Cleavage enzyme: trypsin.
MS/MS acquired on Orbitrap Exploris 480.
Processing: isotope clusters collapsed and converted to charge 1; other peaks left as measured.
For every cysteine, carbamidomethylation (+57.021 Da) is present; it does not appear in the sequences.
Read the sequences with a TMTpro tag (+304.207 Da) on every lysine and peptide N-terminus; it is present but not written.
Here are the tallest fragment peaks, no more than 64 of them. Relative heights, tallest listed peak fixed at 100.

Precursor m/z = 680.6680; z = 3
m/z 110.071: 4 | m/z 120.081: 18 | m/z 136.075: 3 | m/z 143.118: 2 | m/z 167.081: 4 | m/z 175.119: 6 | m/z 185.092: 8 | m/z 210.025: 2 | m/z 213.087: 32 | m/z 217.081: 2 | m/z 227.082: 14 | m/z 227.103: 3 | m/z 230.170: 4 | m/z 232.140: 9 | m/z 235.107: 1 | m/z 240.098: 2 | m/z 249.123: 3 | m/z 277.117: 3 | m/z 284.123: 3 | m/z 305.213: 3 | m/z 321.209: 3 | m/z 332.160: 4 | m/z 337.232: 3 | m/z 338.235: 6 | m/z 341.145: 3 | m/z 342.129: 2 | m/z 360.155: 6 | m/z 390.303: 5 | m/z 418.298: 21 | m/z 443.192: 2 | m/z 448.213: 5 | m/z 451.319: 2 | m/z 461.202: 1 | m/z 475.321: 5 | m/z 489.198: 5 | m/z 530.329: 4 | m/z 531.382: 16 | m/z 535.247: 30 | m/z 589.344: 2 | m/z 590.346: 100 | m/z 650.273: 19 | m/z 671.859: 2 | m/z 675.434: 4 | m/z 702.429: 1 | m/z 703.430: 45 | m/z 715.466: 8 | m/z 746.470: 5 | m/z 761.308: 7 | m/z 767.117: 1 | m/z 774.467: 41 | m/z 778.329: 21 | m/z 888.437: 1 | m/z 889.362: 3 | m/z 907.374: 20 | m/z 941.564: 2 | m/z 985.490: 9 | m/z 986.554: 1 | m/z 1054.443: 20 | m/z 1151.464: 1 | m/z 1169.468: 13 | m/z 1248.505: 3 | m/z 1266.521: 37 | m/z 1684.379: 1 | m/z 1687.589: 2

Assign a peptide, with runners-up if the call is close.
LGDIAPDFEQDSSEGR
Probability: 99%
Competing matches: n/a

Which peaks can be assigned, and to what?
* 590.346 = b3
* 703.430 = b4
* 774.467 = b5
* 1266.521 = y11
* 213.087 = int(PD)
* 535.247 = y5
* 778.329 = y7
* 418.298 = b1
* 907.374 = y8
* 1054.443 = y9
* 650.273 = y6
* 120.081 = imm. F
* 1169.468 = y10
* 232.140 = y2
* 185.092 = int(PD-CO)
* 761.308 = y7-NH3
* 360.155 = int(PDF)
* 175.119 = y1
* 390.303 = a1
* 746.470 = a5
* 489.198 = int(PDFE)
* 448.213 = y4
* 475.321 = b2
* 675.434 = a4
* 277.117 = int(FE)
* 889.362 = y8-H2O
* 249.123 = int(FE-CO)
* 305.213 = cleaved tag
* 1248.505 = y11-H2O
* 284.123 = int(APD)
* 217.081 = int(SE)
* 986.554 = b7
* 1151.464 = y10-H2O

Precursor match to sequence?
Calc. m/z 680.6662, error +2.6 ppm.

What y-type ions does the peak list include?
y1, y2, y4, y5, y6, y7, y8, y9, y10 and y11.

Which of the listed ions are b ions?
b1, b2, b3, b4, b5 and b7.

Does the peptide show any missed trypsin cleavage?
None were missed.